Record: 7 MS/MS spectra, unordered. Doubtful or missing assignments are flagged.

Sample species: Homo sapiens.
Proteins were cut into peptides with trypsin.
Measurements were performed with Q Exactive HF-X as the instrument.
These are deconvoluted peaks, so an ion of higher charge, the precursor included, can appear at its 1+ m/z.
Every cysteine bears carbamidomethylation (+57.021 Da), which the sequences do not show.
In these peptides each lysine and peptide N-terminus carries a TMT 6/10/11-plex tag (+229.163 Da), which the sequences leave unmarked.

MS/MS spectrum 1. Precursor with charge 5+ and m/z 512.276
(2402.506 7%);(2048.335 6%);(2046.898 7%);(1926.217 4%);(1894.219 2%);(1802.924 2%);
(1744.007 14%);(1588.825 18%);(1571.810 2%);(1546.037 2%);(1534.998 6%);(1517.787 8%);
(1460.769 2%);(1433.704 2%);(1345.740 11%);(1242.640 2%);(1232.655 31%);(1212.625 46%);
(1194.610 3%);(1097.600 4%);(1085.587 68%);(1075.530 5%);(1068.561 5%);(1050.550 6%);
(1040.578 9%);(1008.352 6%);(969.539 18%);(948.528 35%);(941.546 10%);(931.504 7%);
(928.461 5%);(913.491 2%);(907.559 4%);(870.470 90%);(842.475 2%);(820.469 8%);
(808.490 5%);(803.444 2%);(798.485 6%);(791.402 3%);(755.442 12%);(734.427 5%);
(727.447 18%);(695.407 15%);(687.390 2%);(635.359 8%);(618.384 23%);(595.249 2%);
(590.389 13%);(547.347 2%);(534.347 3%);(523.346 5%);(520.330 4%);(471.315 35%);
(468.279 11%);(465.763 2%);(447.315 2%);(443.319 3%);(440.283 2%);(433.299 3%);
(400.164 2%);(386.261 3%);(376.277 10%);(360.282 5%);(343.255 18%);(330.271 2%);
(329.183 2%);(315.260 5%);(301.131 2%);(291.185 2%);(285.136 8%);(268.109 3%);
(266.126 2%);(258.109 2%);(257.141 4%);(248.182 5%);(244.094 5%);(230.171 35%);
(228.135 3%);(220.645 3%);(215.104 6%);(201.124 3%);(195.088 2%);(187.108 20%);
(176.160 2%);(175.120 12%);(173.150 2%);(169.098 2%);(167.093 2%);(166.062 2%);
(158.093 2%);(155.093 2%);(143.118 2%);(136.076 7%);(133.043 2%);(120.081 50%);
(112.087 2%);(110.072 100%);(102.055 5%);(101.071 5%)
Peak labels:
y(1)	175.120
y(4)	820.469
y(5)	948.528
y(6)	1085.587
y(7)	1232.655
y(8)	1345.740
y(9)	1460.769
y(10)	1517.787
y(11)	1588.825
y(13)	1802.924
b(1)	343.255
b(2)	471.315
b(3)	618.384
b(4)	755.442
b(5)	870.470
b(6)	969.539
b(7)	1040.578
b(8)	1097.600
b(9)	1212.625
y(1)-17	158.093
y(4)-17	803.444
y(5)-17	931.504
y(6)-17	1068.561
y(11)-17	1571.810
b(9)-18	1194.610
a(1)	315.260
a(2)	443.319
a(3)	590.389
a(4)	727.447
a(5)	842.475
a(6)	941.546
internal DV-28	187.108
internal DV	215.104
internal VAG	228.135
internal AGD	244.094
internal FH-28	257.141
internal HQ	266.126
internal FH	285.136
internal FHD	400.164
immonium Q	101.071
immonium H	110.072
immonium R-17	112.087
immonium F	120.081
immonium C(cam)	133.043
intact tag	230.171
Matches:
  LQFHDVAGDIFHQQCKR, probability 99%
Protein's organism: Homo sapiens | Neutral mass: 2556.344 Da | Stretches of unproven order: Q14-K16

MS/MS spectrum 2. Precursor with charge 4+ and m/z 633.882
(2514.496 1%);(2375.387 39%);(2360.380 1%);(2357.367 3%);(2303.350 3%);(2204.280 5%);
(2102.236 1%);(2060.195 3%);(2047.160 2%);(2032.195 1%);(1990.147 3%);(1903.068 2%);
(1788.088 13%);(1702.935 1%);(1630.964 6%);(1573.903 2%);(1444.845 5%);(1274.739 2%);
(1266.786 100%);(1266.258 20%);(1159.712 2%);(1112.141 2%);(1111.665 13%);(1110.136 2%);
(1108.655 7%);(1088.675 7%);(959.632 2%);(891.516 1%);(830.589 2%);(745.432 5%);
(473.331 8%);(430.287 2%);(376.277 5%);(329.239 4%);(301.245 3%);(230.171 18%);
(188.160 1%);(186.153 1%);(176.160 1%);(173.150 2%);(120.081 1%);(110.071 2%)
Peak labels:
y(1)	376.277
y(2)	473.331
y(3)	830.589
y(4)	959.632
y(5)	1088.675
y(7)	1274.739
y(10)	1788.088
y(12)	1990.147
y(14)	2204.280
b(1)	329.239
b(2)	430.287
b(5)	745.432
b(7)	1159.712
b(10)	1444.845
b(12)	1702.935
b(13)	2060.195
a(1)	301.245
a(13)	2032.195
intact tag	230.171
Matches:
  VTISDGKVADEEKPK, probability 99%
Protein's organism: Homo sapiens | Neutral mass: 2531.499 Da | Stretches of unproven order: S4-D5, G6-K7, A9-D10

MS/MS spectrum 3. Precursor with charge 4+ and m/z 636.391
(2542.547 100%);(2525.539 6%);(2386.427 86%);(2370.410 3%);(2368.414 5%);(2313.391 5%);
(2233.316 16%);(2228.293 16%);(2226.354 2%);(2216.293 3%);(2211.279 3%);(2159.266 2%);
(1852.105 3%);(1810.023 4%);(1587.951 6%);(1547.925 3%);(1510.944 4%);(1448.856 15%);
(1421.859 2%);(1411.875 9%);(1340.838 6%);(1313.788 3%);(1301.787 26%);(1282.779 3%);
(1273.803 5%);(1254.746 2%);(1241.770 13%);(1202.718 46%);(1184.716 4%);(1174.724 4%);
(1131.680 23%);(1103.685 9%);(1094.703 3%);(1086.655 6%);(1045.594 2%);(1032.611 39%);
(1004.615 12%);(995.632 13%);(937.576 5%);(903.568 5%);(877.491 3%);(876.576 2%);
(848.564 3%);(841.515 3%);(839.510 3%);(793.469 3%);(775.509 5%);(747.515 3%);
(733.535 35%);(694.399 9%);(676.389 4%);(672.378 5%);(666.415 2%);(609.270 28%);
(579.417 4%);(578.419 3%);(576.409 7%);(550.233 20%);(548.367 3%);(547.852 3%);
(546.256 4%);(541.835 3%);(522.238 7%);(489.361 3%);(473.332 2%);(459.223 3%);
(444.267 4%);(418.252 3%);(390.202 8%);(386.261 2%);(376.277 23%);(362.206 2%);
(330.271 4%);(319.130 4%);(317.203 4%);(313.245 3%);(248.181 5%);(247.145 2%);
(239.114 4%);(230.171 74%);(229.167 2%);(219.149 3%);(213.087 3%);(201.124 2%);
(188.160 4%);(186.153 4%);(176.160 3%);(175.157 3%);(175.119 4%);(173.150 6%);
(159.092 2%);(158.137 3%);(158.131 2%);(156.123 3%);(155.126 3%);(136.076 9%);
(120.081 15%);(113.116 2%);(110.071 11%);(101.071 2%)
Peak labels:
y(1)	376.277
y(2)	733.535
y(3)	848.564
y(4)	995.632
y(5)	1094.703
y(5)^2	547.852
y(6)	1241.770
y(7)	1340.838
y(8)	1411.875
y(9)	1510.944
y(13)	2226.354
b(1)	317.203
b(2)	418.252
b(3)	775.509
b(4)	903.568
b(5)	1032.611
b(6)	1131.680
b(7)	1202.718
b(8)	1301.787
b(9)	1448.856
b(10)	1547.925
b(12)	1810.023
b(7)-18	1184.716
a(3)	747.515
a(5)	1004.615
a(6)	1103.685
a(7)	1174.724
parent	2542.547
immonium Q	101.071
immonium F	120.081
intact tag	230.171
Matches:
  STKQEVAVFVFDKK, probability 99%
Protein's organism: Homo sapiens | Neutral mass: 2541.535 Da | Stretches of unproven order: none

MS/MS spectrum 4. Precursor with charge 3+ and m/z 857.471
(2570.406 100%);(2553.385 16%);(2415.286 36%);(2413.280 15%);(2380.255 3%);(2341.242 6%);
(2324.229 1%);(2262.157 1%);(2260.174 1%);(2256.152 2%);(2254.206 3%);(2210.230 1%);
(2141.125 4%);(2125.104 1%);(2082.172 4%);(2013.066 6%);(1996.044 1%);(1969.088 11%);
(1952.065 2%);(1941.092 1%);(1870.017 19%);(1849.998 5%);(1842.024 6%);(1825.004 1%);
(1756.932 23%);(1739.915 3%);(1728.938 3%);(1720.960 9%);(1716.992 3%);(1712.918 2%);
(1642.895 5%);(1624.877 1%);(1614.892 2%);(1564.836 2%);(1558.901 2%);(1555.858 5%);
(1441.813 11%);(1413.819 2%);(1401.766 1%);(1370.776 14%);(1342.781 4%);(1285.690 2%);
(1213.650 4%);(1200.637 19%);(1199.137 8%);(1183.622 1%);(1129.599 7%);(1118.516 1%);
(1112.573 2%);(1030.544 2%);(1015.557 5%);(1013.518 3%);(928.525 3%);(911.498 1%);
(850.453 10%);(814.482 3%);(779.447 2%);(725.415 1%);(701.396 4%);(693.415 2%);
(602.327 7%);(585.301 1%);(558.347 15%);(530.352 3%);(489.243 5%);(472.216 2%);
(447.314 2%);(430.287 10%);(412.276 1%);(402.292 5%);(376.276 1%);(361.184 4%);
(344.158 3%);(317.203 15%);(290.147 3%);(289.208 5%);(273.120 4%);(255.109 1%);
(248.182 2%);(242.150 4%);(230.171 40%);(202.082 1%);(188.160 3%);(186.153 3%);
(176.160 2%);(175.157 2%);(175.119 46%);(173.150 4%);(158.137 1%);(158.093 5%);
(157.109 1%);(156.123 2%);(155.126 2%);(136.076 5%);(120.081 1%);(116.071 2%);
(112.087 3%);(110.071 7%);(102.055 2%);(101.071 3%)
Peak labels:
y(1)	175.119
y(2)	290.147
y(3)	361.184
y(4)	489.243
y(5)	602.327
y(6)	701.396
y(7)	814.482
y(8)	928.525
y(9)	1015.557
y(10)	1129.599
y(11)	1200.637
y(12)^2	779.447
y(13)	1720.960
y(14)	1849.998
y(15)	2013.066
y(16)	2141.125
y(17)	2254.206
b(1)	317.203
b(2)	430.287
b(3)	558.347
b(5)	850.453
b(6)	1013.518
b(7)	1370.776
b(8)	1441.813
b(9)	1555.858
b(10)	1642.895
b(11)	1756.932
b(12)	1870.017
b(13)	1969.088
b(14)	2082.172
b(15)	2210.230
y(1)-18	157.109
y(1)-17	158.093
y(2)-17	273.120
y(3)-17	344.158
y(4)-17	472.216
y(5)-17	585.301
y(8)-17	911.498
y(10)-17	1112.573
y(15)-17	1996.044
b(2)-18	412.276
b(10)-18	1624.877
b(11)-17	1739.915
b(13)-17	1952.065
a(1)	289.208
a(2)	402.292
a(3)	530.352
a(7)	1342.781
a(8)	1413.819
a(10)	1614.892
a(11)	1728.938
a(12)	1842.024
a(13)	1941.092
parent	2570.406
internal NS	202.082
internal LQ	242.150
immonium Q	101.071
immonium E	102.055
immonium R-17	112.087
immonium Y	136.076
intact tag	230.171
Matches:
  SLQYEYKANSNLVLQADR, probability 99%
Protein's organism: Homo sapiens | Neutral mass: 2569.391 Da | Stretches of unproven order: none

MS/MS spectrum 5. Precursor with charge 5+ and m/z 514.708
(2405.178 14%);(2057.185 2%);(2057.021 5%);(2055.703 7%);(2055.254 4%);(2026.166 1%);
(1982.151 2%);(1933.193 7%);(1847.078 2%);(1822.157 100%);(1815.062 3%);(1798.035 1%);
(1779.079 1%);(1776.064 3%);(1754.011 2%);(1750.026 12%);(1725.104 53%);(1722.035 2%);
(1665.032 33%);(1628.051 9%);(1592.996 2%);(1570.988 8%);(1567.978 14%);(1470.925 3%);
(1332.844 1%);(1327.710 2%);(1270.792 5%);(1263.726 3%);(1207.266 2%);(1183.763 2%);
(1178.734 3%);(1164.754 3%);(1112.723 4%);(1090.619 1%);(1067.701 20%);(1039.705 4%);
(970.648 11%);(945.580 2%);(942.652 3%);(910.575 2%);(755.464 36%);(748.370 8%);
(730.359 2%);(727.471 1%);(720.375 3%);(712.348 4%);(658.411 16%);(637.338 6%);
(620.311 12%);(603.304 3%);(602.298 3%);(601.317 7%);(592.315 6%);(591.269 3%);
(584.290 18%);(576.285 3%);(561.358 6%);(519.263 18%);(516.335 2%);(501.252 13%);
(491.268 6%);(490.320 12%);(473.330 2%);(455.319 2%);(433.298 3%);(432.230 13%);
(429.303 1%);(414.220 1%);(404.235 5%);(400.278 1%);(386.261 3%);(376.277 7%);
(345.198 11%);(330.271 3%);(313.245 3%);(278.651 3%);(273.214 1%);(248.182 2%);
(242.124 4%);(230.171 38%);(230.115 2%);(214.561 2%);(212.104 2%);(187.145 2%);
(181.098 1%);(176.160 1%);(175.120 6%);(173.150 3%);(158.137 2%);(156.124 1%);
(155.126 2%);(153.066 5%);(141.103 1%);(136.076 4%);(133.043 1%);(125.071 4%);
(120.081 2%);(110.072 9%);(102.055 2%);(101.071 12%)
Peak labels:
y(1)	376.277
y(2)	433.298
y(3)	490.320
y(4)	561.358
y(5)	658.411
y(6)	755.464
y(7)	1112.723
y(8)	1183.763
y(9)	1270.792
y(10)	1628.051
y(11)	1725.104
y(12)	1822.157
b(1)	345.198
b(2)	432.230
b(3)	519.263
b(4)	620.311
b(5)	748.370
b(11)	1815.062
y(13)-17	1933.193
b(2)-18	414.220
b(3)-18	501.252
b(4)-18	602.298
b(5)-18	730.359
b(11)-17	1798.035
a(2)	404.235
a(3)	491.268
a(4)	592.315
a(5)	720.375
internal TQ-18	212.104
internal TQ	230.115
internal AK	429.303
internal PK	455.319
internal KSA	516.335
internal PKSAK	970.648
internal PPKSAK	1067.701
immonium Q	101.071
intact tag	230.171
Matches:
  DSSTQPPKSAKPPAGGK, probability 99%
Protein's organism: Homo sapiens | Neutral mass: 2568.504 Da | Stretches of unproven order: none

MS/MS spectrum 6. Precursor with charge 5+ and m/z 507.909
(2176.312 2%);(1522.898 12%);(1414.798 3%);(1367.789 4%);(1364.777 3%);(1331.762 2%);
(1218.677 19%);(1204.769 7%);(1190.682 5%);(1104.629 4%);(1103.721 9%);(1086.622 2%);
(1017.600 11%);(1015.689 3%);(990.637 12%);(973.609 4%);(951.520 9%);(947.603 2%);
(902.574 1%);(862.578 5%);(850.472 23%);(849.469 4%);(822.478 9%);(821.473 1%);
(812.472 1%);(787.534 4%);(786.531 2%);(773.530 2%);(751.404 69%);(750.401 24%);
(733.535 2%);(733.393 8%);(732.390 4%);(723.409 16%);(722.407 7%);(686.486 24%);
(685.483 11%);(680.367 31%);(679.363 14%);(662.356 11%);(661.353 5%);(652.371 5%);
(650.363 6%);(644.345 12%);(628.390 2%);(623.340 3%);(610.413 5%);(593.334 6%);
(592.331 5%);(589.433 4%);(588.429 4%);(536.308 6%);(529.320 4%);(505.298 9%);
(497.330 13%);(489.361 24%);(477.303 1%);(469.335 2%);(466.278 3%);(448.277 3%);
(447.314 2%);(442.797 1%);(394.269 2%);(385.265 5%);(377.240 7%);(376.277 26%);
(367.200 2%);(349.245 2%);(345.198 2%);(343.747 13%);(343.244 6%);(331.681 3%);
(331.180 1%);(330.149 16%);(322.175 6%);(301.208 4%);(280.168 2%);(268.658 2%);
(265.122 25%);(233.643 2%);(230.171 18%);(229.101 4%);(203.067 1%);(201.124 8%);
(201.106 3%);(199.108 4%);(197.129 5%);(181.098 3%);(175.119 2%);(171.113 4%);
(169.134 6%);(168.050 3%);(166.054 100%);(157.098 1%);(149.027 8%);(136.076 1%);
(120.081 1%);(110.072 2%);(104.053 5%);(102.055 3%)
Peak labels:
y(1)	376.277
y(2)	733.535
y(3)	862.578
y(4)	990.637
y(5)	1103.721
y(6)	1204.769
b(3)	773.530
b(4)	902.574
b(5)	1017.600
b(6)	1104.629
b(7)	1218.677
b(8)	1331.762
y(4)-17	973.609
b(6)-18	1086.622
b(9)-18	1414.798
a(7)	1190.682
immonium E	102.055
intact tag	230.171
Matches:
  SVKEDSNLTLQEKK, probability 90%
Protein's organism: Homo sapiens | Neutral mass: 2534.509 Da | Stretches of unproven order: S1-K3

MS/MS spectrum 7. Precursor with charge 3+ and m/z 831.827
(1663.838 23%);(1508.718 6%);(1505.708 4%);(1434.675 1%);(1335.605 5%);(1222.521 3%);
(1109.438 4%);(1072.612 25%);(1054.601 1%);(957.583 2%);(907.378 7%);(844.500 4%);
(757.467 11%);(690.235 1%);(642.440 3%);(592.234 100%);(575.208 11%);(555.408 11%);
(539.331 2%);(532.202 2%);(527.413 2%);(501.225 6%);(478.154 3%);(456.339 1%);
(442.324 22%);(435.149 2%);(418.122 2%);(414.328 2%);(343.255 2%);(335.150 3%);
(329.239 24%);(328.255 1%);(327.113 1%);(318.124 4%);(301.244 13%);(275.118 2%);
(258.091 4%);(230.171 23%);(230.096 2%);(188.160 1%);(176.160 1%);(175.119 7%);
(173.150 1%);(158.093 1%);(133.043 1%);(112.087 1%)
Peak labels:
y(1)	175.119
y(5)	539.331
b(1)	343.255
b(2)	456.339
y(1)-17	158.093
immonium R-17	112.087
intact tag	230.171
Matches:
  LLPLTKSPVESTTEPPAVR, probability 60%
Neutral mass: 2492.459 Da